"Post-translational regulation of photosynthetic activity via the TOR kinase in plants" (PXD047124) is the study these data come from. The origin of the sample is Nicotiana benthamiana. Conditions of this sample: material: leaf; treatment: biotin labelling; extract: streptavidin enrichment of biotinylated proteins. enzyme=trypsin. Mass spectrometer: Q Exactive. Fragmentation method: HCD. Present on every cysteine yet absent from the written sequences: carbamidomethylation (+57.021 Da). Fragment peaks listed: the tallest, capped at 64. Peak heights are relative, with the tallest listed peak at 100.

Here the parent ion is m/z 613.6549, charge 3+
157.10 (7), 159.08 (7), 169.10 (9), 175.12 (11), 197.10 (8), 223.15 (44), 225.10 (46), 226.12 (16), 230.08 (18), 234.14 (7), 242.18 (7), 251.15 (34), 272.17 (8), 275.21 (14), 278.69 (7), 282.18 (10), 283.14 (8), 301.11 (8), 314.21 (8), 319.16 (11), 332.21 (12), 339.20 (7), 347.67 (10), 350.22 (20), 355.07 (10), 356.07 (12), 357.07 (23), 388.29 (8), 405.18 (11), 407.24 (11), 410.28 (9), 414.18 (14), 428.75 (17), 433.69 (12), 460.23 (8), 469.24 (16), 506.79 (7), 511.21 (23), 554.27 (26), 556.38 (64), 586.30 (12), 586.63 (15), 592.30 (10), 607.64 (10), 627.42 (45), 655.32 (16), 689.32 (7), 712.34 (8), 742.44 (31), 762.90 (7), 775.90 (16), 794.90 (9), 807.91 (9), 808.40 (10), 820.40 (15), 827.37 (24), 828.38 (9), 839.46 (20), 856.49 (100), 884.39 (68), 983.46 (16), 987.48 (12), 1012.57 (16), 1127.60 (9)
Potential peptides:
1) HIVGM[Oxidation]TGDGVNDAPALKK	firm
Precursor error: +3.9 ppm | Matched intensity: 69% | Bonds covered: 14 of 17 | Neutral mass: 1837.943 Da | Residues the ladder does not order: H1-I2, P14-A15
Matched peaks:
157.10 7 internal VG
159.08 7 internal TG
169.10 9 internal AP
175.12 11 ?
197.10 8 ?
223.15 44 a2
225.10 46 ?
226.12 16 ?
230.08 18 internal ND
234.14 7 ?
242.18 7 internal LK
251.15 34 b2
272.17 8 ?
275.21 14 y2
278.69 7 y5²⁺
282.18 10 internal PAL
283.14 8 ?
301.11 8 internal NDA
314.21 8 y6²⁺
319.16 11 b6-H2O²⁺
332.21 12 b3-H2O
339.20 7 ?
347.67 10 b7-H2O²⁺
350.22 20 b3
355.07 10 ?
356.07 12 ?
357.07 23 ?
388.29 8 y3
405.18 11 b8-H2O²⁺
407.24 11 b4
410.28 9 internal PALK
414.18 14 ?
428.75 17 y8²⁺
433.69 12 b9-H2O²⁺
460.23 8 ?
469.24 16 ?
506.79 7 y10²⁺
511.21 23 ?
554.27 26 b5
556.38 64 y5
586.30 12 ?
586.63 15 ?
592.30 10 ?
607.64 10 ?
627.42 45 y6
655.32 16 b6
689.32 7 ?
712.34 8 b7
742.44 31 y7
762.90 7 y16-CH4SO²⁺
775.90 16 ?
794.90 9 y16²⁺
807.91 9 ?
808.40 10 ?
820.40 15 ?
827.37 24 b8
828.38 9 ?
839.46 20 y8-NH3
856.49 100 y8
884.39 68 b9
983.46 16 b10
987.48 12 ?
1012.57 16 y10
1127.60 9 y11